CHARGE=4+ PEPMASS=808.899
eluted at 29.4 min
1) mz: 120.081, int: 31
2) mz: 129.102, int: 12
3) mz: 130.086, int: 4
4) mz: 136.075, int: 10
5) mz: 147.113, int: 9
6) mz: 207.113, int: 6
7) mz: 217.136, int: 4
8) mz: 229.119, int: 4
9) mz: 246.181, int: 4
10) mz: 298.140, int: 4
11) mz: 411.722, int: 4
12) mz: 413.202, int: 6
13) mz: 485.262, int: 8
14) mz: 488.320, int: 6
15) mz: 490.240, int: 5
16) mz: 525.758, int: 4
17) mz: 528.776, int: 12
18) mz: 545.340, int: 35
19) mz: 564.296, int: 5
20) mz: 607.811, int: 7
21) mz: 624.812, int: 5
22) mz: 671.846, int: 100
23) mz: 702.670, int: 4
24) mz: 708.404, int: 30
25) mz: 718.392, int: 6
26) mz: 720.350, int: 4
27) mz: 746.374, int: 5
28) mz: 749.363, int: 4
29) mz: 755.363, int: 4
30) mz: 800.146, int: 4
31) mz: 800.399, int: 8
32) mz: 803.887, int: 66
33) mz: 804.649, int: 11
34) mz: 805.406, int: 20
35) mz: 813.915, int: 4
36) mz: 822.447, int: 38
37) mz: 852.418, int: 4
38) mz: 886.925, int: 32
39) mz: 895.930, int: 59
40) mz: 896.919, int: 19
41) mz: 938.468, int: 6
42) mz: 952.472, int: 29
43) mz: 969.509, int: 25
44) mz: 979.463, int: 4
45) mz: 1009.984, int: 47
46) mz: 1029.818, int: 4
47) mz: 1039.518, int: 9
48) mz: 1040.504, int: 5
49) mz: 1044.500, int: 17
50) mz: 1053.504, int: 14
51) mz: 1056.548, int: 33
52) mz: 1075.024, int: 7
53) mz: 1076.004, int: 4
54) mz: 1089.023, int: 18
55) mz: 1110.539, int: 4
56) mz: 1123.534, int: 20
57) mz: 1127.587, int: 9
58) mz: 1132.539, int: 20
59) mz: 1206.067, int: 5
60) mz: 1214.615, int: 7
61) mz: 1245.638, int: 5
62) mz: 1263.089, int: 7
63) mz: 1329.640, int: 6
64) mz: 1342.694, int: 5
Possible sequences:
- AYRDIVSACAGVREDPSLDSASFNYGGGKVK	secure
Modifications: none
Theoretical neutral mass: 3231.5619 Da
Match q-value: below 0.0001
From protein: chitinase (Amuc_2164, B2UPU3)
Location: 915-945
Protein's organism: Akkermansia muciniphila
Ions assigned:
| m/z | ion |
|---|---|
| 120.081 | Imm-F |
| 129.102 | y1-H2O |
| 130.086 | y1-NH3 |
| 136.075 | Imm-Y |
| 147.113 | y1 |
| 207.113 | a2 |
| 229.119 | int(DI) |
| 246.181 | y2 |
| 411.722 | y8++ |
| 413.202 | int(DPSL) |
| 485.262 | y9++ |
| 488.320 | y5 |
| 490.240 | b9++ |
| 525.758 | b10++ |
| 528.776 | y10++ |
| 545.340 | y6 |
| 564.296 | y11++ |
| 607.811 | y12++ |
| 702.670 | b20+++ |
| 708.404 | y7 |
| 718.392 | b6 |
| 746.374 | b14++ |
| 755.363 | b22+++ |
| 803.887 | b15++ |
| 804.649 | p-NH3++++ |
| 813.915 | y16++ |
| 822.447 | y8 |
| 852.418 | b16++ |
| 886.925 | b17-H2O++ |
| 895.930 | b17++ |
| 952.472 | b18++ |
| 969.509 | y9 |
| 979.463 | b9 |
| 1009.984 | b19++ |
| 1039.518 | y10-NH3 |
| 1044.500 | b20-H2O++ |
| 1053.504 | b20++ |
| 1056.548 | y10 |
| 1089.023 | b21++ |
| 1123.534 | b22-H2O++ |
| 1127.587 | y11 |
| 1132.539 | b22++ |
| 1206.067 | b23++ |
| 1214.615 | y12 |
| 1263.089 | b24++ |
| 1329.640 | y13 |

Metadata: The material is from Akkermansia muciniphila ATCC BAA-835. Conditions of this sample: strain: MucT (ATCC BAA-835); material: cells; medium: basal medium; treatment: vehicle control; time: 12 h. The digestion used trypsin. The fragmentation method was HCD, and the measurements were made on Orbitrap Exploris 480.